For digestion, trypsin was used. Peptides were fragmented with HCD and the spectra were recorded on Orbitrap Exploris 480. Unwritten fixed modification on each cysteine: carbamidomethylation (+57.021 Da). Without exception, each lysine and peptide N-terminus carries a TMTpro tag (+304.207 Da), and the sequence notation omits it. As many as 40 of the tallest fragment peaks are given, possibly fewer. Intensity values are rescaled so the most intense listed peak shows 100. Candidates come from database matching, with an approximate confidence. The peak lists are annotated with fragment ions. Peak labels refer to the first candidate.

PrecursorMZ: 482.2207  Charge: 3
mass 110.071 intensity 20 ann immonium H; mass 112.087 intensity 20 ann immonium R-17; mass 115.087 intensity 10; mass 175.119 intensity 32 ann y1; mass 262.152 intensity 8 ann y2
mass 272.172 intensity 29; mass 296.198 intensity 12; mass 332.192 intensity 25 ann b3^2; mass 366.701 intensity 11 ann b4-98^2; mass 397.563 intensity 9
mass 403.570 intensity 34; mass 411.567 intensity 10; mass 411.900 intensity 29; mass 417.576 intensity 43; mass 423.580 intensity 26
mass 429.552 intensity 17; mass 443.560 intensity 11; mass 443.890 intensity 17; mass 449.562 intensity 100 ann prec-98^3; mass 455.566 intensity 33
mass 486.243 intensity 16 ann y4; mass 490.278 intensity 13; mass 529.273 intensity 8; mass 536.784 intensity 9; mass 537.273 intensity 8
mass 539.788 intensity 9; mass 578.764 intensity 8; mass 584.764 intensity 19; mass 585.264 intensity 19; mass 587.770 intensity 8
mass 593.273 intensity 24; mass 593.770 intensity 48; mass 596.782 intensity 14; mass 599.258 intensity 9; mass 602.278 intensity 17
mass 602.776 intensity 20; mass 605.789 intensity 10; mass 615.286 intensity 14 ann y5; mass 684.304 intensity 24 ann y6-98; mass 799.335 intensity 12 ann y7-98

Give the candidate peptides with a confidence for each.
1) SRDS(+79.97)ESHSR (99%)

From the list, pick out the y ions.
y1, y2, y4 and y5.

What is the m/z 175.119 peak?
The peak at m/z 175.119 is the ion y1, which here means the last residue (R), charge 1+.